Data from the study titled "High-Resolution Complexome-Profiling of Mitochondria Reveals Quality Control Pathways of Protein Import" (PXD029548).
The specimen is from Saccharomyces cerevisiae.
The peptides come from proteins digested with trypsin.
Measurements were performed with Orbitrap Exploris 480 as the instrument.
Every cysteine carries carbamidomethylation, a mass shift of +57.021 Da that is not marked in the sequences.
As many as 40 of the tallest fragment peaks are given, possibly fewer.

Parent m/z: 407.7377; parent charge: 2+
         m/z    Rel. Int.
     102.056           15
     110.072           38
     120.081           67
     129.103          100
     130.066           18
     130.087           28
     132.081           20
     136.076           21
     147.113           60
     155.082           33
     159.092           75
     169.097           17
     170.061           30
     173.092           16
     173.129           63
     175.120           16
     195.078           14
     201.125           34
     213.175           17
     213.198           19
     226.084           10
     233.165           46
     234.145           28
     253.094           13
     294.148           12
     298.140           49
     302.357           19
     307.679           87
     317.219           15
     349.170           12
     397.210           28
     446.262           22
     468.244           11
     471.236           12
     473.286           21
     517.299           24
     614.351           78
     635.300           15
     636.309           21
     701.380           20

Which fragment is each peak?
mz,ion
147.11,y1
317.22,y3
446.26,y4
517.30,y5
614.35,y6
307.68,y6++
701.38,y7
201.13,b2
129.10,y1-H2O
130.09,y1-NH3
173.13,a2
298.14,int(PAE)
397.21,int(PAEV)
468.24,int(PAEVA)
102.06,immonium E

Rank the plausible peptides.
ISPAEVAK
Confidence in the match: near certain, 99%

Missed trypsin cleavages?
None present.

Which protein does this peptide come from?
L-lactate dehydrogenase (cytochrome) (CYB2, P00175), residues 91 to 98.